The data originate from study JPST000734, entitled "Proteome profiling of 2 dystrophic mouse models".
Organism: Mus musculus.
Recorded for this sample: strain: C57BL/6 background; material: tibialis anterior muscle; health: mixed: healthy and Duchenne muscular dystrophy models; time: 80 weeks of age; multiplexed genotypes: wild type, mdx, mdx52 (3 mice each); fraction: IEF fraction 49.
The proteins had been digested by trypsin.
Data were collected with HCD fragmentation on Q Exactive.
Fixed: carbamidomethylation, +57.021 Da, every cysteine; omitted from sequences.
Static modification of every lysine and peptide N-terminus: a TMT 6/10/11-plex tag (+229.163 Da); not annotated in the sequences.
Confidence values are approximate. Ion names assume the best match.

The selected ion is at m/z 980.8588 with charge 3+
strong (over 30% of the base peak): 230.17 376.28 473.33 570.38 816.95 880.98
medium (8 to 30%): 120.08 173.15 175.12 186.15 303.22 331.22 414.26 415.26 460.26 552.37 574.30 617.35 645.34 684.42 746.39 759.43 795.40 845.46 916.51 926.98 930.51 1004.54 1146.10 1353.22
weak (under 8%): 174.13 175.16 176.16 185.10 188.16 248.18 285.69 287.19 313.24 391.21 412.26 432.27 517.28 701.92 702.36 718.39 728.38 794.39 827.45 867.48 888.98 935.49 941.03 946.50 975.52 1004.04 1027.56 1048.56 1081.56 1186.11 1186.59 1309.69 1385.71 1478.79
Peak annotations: 376.28 (y1+ +K) | 473.33 (y2+ +P) | 570.38 (y3+ +P) | 285.69 (y3++) | 684.42 (y4+ +N) | 1081.56 (y7+ +FSM(diox)) | 1048.56 (y14++) | 331.22 (b1+ +T) | 460.26 (b2+ +E) | 517.28 (b3+ +G) | 574.30 (b4+ +G) | 645.34 (b5+ +A) | 746.39 (b6+ +T) | 845.46 (b7+ +V) | 946.50 (b8+ +T) | 701.92 (b10++ +VK) | 759.43 (b11++ +D) | 816.95 (b12++ +D) | 880.98 (b13++ +Q) | 930.51 (b14++ +V) | 1004.04 (b15++ +F) | 1186.11 (b18++ +SM(diox)N) | 552.37 (y3-H2O+) | 728.38 (b6-H2O+) | 827.45 (b7-H2O+) | 1027.56 (b9-H2O+) | 303.22 (a1+) | 432.27 (a2+) | 617.35 (a5+) | 718.39 (a6+) | 120.08 (immonium F) | 230.17 (intact tag)
Best match: TEGGATVTVKDDQVFSM(diox)NPPK
Probability correct: 90%
Mods: dioxidation on M17
Elemental formula: C119[13C]12H213N28[15N]3O42S
From protein: Myosin-4 (Myh4, Q5SX39)
Organism: Mus musculus
Measured neutral mass: 2939.555 Da